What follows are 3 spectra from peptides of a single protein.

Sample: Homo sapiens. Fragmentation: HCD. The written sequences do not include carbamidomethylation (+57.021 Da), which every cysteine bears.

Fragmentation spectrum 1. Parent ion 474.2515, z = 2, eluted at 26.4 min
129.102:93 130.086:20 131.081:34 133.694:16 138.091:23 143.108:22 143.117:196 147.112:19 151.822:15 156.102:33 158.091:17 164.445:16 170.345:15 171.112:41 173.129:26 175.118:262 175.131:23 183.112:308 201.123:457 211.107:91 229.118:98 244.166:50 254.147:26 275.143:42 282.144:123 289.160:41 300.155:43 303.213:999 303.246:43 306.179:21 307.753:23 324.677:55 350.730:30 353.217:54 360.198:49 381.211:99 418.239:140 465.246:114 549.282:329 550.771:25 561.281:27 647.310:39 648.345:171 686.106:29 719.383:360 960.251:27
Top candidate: EVAVMDKR - 99%
Marked peaks:
129.102 93 unassigned
130.086 20 unassigned
131.081 34 unassigned
133.694 16 unassigned
138.091 23 unassigned
143.108 22 unassigned
143.117 196 internal VA-CO
147.112 19 unassigned
151.822 15 unassigned
156.102 33 unassigned
158.091 17 y1-NH3
164.445 16 unassigned
170.345 15 unassigned
171.112 41 internal VA
173.129 26 unassigned
175.118 262 y1
175.131 23 unassigned
183.112 308 unassigned
201.123 457 a2
211.107 91 b2-H2O
229.118 98 b2
244.166 50 unassigned
254.147 26 unassigned
275.143 42 y4(2+)
282.144 123 b3-H2O
289.160 41 unassigned
300.155 43 b3
303.213 999 y2
303.246 43 unassigned
306.179 21 unassigned
307.753 23 unassigned
324.677 55 y5(2+)
350.730 30 unassigned
353.217 54 unassigned
360.198 49 y6(2+)
381.211 99 b4-H2O
418.239 140 y3
465.246 114 precursor-H2O(2+)
549.282 329 y4
550.771 25 unassigned
561.281 27 unassigned
647.310 39 unassigned
648.345 171 y5
686.106 29 unassigned
719.383 360 y6
960.251 27 unassigned

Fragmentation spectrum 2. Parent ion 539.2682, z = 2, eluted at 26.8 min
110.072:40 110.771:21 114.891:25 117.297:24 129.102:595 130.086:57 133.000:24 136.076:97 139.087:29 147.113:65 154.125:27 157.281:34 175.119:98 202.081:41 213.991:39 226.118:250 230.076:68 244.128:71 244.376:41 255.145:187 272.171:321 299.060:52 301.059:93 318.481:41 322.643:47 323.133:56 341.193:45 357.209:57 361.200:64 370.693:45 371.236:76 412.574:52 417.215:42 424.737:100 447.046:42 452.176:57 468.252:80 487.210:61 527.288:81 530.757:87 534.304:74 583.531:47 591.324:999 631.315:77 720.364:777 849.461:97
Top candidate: NDKEGYVPR - 99%
Marked peaks:
110.072 40 unassigned
110.771 21 unassigned
114.891 25 unassigned
117.297 24 unassigned
129.102 595 unassigned
130.086 57 unassigned
133.000 24 unassigned
136.076 97 immonium Y
139.087 29 unassigned
147.113 65 unassigned
154.125 27 unassigned
157.281 34 unassigned
175.119 98 y1
202.081 41 a2
213.991 39 unassigned
226.118 250 unassigned
230.076 68 b2
244.128 71 internal DK
244.376 41 unassigned
255.145 187 y2-NH3
272.171 321 y2
299.060 52 unassigned
301.059 93 unassigned
318.481 41 unassigned
322.643 47 unassigned
323.133 56 unassigned
341.193 45 unassigned
357.209 57 unassigned
361.200 64 unassigned
370.693 45 unassigned
371.236 76 y3
412.574 52 unassigned
417.215 42 internal GYVP
424.737 100 y7(2+)
447.046 42 unassigned
452.176 57 unassigned
468.252 80 unassigned
487.210 61 b4
527.288 81 unassigned
530.757 87 precursor-NH3(2+)
534.304 74 y4
583.531 47 unassigned
591.324 999 y5
631.315 77 unassigned
720.364 777 y6
849.461 97 unassigned

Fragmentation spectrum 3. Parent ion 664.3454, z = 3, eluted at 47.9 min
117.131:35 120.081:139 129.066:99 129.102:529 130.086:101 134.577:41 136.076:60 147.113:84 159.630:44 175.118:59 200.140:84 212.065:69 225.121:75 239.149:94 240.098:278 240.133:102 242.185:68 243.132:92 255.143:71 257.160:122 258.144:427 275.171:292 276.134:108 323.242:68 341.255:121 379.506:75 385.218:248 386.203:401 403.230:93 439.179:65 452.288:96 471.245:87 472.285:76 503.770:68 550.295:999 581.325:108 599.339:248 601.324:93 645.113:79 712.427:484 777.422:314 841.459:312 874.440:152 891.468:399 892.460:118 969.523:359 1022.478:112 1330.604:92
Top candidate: KLVEEIEQMNNLFQQK - 99%
Marked peaks:
117.131 35 unassigned
120.081 139 immonium F
129.066 99 unassigned
129.102 529 y1-H2O
130.086 101 y1-NH3
134.577 41 unassigned
136.076 60 unassigned
147.113 84 y1
159.630 44 unassigned
175.118 59 unassigned
200.140 84 unassigned
212.065 69 unassigned
225.121 75 internal EI-H2O
239.149 94 unassigned
240.098 278 unassigned
240.133 102 unassigned
242.185 68 b2
243.132 92 internal EI
255.143 71 unassigned
257.160 122 y2-H2O
258.144 427 y2-NH3
275.171 292 y2
276.134 108 internal FQ
323.242 68 b3-H2O
341.255 121 b3
379.506 75 unassigned
385.218 248 y3-H2O
386.203 401 y3-NH3
403.230 93 y3
439.179 65 unassigned
452.288 96 b4-H2O
471.245 87 internal LVEE
472.285 76 unassigned
503.770 68 unassigned
550.295 999 y4
581.325 108 b5-H2O
599.339 248 b5
601.324 93 unassigned
645.113 79 unassigned
712.427 484 b6
777.422 314 y6
841.459 312 b7
874.440 152 y7-NH3
891.468 399 y7
892.460 118 unassigned
969.523 359 b8
1022.478 112 unassigned
1330.604 92 unassigned

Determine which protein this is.
Apoptosis-stimulating of p53 protein 2 (TP53BP2, Q13625).

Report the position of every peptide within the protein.
KLVEEIEQMNNLFQQK (209-224), EVAVMDKR (297-304), NDKEGYVPR (1103-1111).

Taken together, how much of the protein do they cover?
The covered part amounts to 33 of 1128 residues (3%).